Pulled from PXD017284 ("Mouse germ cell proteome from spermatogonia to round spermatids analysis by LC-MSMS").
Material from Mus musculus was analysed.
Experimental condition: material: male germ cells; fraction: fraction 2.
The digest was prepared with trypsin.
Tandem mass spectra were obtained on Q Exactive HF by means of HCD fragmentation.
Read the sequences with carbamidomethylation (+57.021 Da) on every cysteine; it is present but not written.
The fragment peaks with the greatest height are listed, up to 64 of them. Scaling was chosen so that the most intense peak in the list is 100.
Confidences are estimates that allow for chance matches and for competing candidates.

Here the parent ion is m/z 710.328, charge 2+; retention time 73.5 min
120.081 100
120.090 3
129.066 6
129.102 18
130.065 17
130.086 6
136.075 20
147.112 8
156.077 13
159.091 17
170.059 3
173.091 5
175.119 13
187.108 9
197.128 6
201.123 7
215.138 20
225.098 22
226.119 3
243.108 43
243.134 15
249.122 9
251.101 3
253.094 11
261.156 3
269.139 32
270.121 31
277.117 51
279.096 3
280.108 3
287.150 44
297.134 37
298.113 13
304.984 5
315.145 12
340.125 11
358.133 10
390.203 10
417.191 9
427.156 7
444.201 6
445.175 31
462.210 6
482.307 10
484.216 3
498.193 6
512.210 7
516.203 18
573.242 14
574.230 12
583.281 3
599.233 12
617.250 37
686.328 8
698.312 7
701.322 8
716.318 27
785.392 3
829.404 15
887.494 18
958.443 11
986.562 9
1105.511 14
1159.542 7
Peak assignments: 243.108 (y2), 358.133 (y3), 516.203 (y5), 617.250 (y6), 716.318 (y7), 829.404 (y8), 958.443 (y9), 1105.511 (y10), 315.145 (b2), 462.210 (b3), 225.098 (y2-18), 340.125 (y3-18), 427.156 (y4-18), 498.193 (y5-18), 698.312 (y7-18), 297.134 (b2-18), 444.201 (b3-18), 573.242 (b4-18), 574.230 (b4-17), 686.328 (b5-18), 785.392 (b6-18), 1159.542 (b10-18), 287.150 (a2), 701.322 (prec-18^2+), 173.091 (int. TA), 201.123 (int. VT), 215.138 (int. EL-28), 243.134 (int. EL), 249.122 (int. FE-28), 253.094 (int. DH), 277.117 (int. FE), 390.203 (int. FEL), 120.081 (immonium F), 159.091 (immonium W)
Proposed sequence: QWFELVTASDHS
Match confidence: very strong, 99%
Could also be: none in contention
Mods: none
Formula: C64H90N16O21
Calculated mass: 1418.6466 Da
Share of listed intensity explained: 66%
Bond coverage: 8 of 11
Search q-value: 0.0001
Protein match: Midasin (Mdn1, A2ANY6)
Residues: 5578-5589
Species: Mus musculus
Precursor neutral mass: 1418.641 Da
Residues whose order the peaks leave open: Q1-W2, A8-S9, H11-S12